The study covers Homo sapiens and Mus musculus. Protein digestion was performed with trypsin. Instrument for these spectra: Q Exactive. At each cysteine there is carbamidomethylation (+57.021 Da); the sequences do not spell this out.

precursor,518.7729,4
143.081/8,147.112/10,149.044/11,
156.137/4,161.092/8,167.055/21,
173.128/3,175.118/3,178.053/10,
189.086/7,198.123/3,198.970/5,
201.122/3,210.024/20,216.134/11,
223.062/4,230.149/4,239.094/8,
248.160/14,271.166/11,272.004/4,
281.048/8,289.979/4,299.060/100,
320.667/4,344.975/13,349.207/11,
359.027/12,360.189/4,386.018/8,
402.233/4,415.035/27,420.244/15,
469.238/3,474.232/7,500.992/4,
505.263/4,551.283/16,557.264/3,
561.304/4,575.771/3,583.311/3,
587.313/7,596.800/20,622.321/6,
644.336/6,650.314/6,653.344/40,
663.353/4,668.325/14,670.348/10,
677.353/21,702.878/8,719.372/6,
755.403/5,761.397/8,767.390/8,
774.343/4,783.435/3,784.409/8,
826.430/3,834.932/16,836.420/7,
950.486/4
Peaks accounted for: 147.112 -> y_1 +K | 248.160 -> y_2 +T | 349.207 -> y_3 +T | 420.244 -> y_4 +A | 551.283 -> y_5 +M | 622.321 -> y_6 +A | 719.372 -> y_7 +P | 360.189 -> y_7²⁺ | 596.800 -> y_11²⁺ | 653.344 -> y_12²⁺ +I | 702.878 -> y_13²⁺ +V | 784.409 -> y_14²⁺ +Y | 834.932 -> y_15²⁺ +T | 189.086 -> b_2 +ST | 505.263 -> b_5 +SKT | 668.325 -> b_6 +Y | 767.390 -> b_7 +V | 677.353 -> b_12²⁺ | 761.397 -> b_14²⁺ +PA | 230.149 -> y_2-H2O | 402.233 -> y_4-H2O | 644.336 -> y_12-H2O²⁺ | 650.314 -> b_6-H2O | 950.486 -> b_9-NH3 | 161.092 -> a_2 | 173.128 -> int. IS-CO | 198.123 -> int. SK-H2O | 201.122 -> int. IS | 216.134 -> int. SK | 474.232 -> int. SRTE
Candidate peptides: {"STSKTYVISRTEPAMATTK": 0.99}
Formula: C88H150N24O31S
Monoisotopic mass: 2071.0620 Da
Bond coverage: 13 of 18
Protein match: E3 ubiquitin-protein ligase RBBP6 (RBBP6, Q7Z6E9)
Organism: Homo sapiens
Neutral mass: 2071.062 Da
Order not shown by the fragments: S1-T2, S3-K4, S9-E12